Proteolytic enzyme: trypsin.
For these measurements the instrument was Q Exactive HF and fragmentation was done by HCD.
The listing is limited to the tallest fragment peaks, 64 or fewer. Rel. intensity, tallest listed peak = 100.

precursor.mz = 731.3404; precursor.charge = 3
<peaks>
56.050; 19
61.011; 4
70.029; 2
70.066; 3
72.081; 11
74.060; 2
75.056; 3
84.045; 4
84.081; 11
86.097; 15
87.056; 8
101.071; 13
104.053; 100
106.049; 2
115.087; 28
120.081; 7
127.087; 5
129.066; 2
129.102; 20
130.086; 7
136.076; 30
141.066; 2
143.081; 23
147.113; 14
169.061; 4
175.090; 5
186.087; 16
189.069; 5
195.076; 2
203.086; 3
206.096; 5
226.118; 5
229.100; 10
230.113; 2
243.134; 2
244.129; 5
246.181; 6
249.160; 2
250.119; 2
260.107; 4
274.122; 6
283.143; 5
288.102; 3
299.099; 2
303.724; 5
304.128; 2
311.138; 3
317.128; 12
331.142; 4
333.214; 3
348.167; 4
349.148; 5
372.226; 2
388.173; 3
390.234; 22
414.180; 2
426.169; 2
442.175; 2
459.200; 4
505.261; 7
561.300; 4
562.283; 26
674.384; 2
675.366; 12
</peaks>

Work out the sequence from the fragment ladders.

The neutral mass of the precursor (m/z 731.3404, 3+) is 2190.999 Da.

From the C-terminus, the y series, with water plus one proton (19.018) as its origin:
y1 147.113: +128.095 = K
y2 246.181: +99.068 = V
y3 333.214: +87.033 = S
y4 390.234: +57.020 = G
y5 505.261: +115.027 = a mass that would fit D
y6 562.283: +57.022 = G
y7 675.366: +113.083 = L/I
Between the last y ion and the whole peptide (MH+): 1516.64 = an unassigned stretch

b-ion series, N-terminus onward, starting at 1.007 (a proton):
b2 143.081: +142.074 = a mass that would fit A + A
b3 274.122: +131.041 = M
b4 331.142: +57.020 = G
b5 459.200: +128.058 = Q

b 459.200 plus y 675.366 differs from the neutral mass plus two protons by 1058.45 = an unassigned stretch

The steps fix [142.074]MGQ[1058.45]LG[115.027]GSVK, where a mass stands for residues that they leave open. I and L are not distinguished.

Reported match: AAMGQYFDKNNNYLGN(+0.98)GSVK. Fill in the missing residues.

- AA: calculated 142.074, observed 142.074
- YFDKNNNY: calculated 1058.446, observed 1058.45
- N(+0.98): calculated 115.027, observed 115.027
Its calculated mass is 2191.000 Da, and the precursor gives 2190.999.

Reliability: 98%
Ion assignments:
* 72.081 = V immonium
* 74.060 = y1²⁺
* 84.045 = Q-NH3 immonium
* 84.081 = K-NH3 immonium
* 86.097 = L/I immonium
* 87.056 = N immonium
* 101.071 = Q immonium
* 104.053 = M immonium
* 115.087 = a2
* 120.081 = F immonium
* 129.102 = y1-H2O
* 130.086 = y1-NH3
* 136.076 = Y immonium
* 143.081 = b2
* 147.113 = y1
* 175.090 = internal-AM-CO
* 186.087 = internal-GQ
* 189.069 = internal-MG
* 203.086 = internal-AM
* 244.129 = y5-H2O²⁺
* 246.181 = y2
* 260.107 = internal-AMG
* 274.122 = b3
* 283.143 = internal-YF-CO
* 311.138 = internal-YF
* 317.128 = internal-MGQ
* 331.142 = b4
* 333.214 = y3
* 349.148 = internal-GQY
* 372.226 = y4-H2O
* 390.234 = y4
* 442.175 = b5-NH3
* 459.200 = b5
* 505.261 = y5
* 562.283 = y6
* 675.366 = y7